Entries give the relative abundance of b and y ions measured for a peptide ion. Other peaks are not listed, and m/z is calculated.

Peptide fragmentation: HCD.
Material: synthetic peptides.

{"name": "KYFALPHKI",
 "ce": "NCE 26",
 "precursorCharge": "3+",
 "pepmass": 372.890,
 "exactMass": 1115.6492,
 "masses": [132.102,247.658,260.197,292.166,304.200,397.256,413.253,439.234,494.309,494.784,510.271,607.393,623.355,678.430,720.408,825.498,857.467],
 "heights": [4,54,38,3,4,34,8,13,100,7,87,8,11,14,1,5,2],
 "label": ["y1","y4²⁺","y2","b2","y5²⁺","y3","y7²⁺","b3","y4","y8²⁺","b4","y5","b5","y6","b6","y7","b7"]}

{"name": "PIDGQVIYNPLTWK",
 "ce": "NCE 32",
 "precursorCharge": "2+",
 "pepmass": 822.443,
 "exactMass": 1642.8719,
 "masses": [147.113,211.144,326.171,333.192,383.193,434.240,511.251,610.320,644.377,717.375,723.404,758.420,886.467,921.483,1000.510,1034.567,1133.635,1318.715,1433.742,1546.826],
 "heights": [50,89,95,44,32,50,62,62,100,9,25,39,20,51,24,59,33,19,50,13],
 "label": ["y1","b2","b3","y2","b4","y3","b5","b6","y5","y12²⁺","b7","y6","b8","y7","b9","y8","y9","y11","y12","y13"]}

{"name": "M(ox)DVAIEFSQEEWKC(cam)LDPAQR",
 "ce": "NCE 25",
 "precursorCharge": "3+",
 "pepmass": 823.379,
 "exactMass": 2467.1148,
 "masses": [175.119,263.070,362.138,433.175,471.267,546.259,586.294,587.295,675.302,780.367,859.409,897.417,961.939,987.504,1018.481,1053.999,1103.533],
 "heights": [6,65,100,46,93,12,10,5,5,4,15,25,44,6,33,49,8],
 "label": ["y1","b2","b3","b4","y4","b5","y5","y9²⁺","b6","y12²⁺","y7","y14²⁺","y15²⁺","y8","y16²⁺","y17²⁺","y18²⁺"]}

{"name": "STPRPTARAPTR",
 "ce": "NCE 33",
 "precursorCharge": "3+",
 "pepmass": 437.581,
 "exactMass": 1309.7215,
 "masses": [175.119,187.113,189.087,222.632,276.167,300.682,336.201,356.193,373.219,386.725,434.243,435.251,442.241,444.257,469.762,513.302,518.288,561.828,568.812,612.352,640.341,711.378,869.495],
 "heights": [46,8,36,2,2,3,5,4,28,2,35,100,5,42,4,3,1,18,22,2,1,2,3],
 "label": ["y1","y3²⁺","b2","y4²⁺","y2","y5²⁺","y6²⁺","b7²⁺","y3","y7²⁺","b8²⁺","y8²⁺","b4","y4","b9²⁺","y9²⁺","b10²⁺","y10²⁺","b11²⁺","y11²⁺","b6","b7","y8"]}

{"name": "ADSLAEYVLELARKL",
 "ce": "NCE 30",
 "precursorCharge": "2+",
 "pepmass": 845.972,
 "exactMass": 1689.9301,
 "masses": [132.102,260.197,274.103,416.298,487.335,552.842,600.419,652.882,709.424,729.462,752.940,842.546,941.614,1104.678,1233.720,1304.757],
 "heights": [2,7,6,17,24,12,38,18,7,55,7,100,65,72,47,30],
 "label": ["y1","y2","b3","y3","y4","y9²⁺","y5","y11²⁺","y12²⁺","y6","y13²⁺","y7","y8","y9","y10","y11"]}

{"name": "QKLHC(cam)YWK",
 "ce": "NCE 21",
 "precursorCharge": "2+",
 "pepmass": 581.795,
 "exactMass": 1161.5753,
 "masses": [147.113,257.161,333.192,370.245,496.255,507.304,508.742,517.766,656.286,793.345,830.398,906.429,1016.477],
 "heights": [40,4,27,18,8,13,16,25,47,53,7,100,19],
 "label": ["y1","b2","y2","b3","y3","b4","b7²⁺","y7²⁺","y4","y5","b6","y6","b7"]}

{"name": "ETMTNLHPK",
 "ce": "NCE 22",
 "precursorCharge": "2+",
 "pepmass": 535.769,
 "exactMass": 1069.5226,
 "masses": [147.113,231.098,244.166,304.679,355.203,362.138,381.224,420.723,463.186,471.247,494.309,577.229,608.352,690.313,709.399,827.372,840.440,924.424,941.487],
 "heights": [4,34,100,1,12,6,30,44,4,26,20,2,36,5,50,27,49,2,2],
 "label": ["y1","b2","y2","y5²⁺","y6²⁺","b3","y3","y7²⁺","b4","y8²⁺","y4","b5","y5","b6","y6","b7","y7","b8","y8"]}